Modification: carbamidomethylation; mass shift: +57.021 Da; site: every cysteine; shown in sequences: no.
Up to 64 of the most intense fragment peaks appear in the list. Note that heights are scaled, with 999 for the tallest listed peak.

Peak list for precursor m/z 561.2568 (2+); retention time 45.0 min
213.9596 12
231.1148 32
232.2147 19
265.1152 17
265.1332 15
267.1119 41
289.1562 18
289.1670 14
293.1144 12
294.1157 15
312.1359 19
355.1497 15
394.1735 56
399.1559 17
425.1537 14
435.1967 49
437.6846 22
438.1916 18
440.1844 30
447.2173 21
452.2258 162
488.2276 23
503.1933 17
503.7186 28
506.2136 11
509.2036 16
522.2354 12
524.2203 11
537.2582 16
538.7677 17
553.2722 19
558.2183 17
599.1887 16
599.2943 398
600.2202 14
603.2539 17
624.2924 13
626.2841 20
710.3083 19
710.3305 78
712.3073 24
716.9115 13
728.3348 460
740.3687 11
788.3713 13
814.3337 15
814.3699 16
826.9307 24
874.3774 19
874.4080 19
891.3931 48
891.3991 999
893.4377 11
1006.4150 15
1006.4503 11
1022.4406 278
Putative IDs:
* VMYEFYNR (secure)
Elemental formula: C52H72N12O14S | Monoisotopic mass: 1120.5012 Da | Error: -1.9 ppm | Explained intensity: 76% | Cleavages seen: 5 of 7 | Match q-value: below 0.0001 | Organism: Flavobacterium johnsoniae | Measured neutral mass: 1120.499 Da | Residues whose order the peaks leave open: Y6-R8
Annotation:
452.2258,y3
599.2943,y4
728.3348,y5
891.3991,y6
1022.4406,y7
231.1148,b2
435.1967,y3-17
710.3305,y5-18
874.3774,y6-17
437.6846,y6-17^2
293.1144,int YE
440.1844,int YEF

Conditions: The sample comes from Flavobacterium johnsoniae. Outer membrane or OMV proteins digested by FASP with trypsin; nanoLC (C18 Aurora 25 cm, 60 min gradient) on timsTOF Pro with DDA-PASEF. Sample conditions: medium: CYE medium. Proteins were proteolysed with trypsin. These spectra were measured on timsTOF Pro.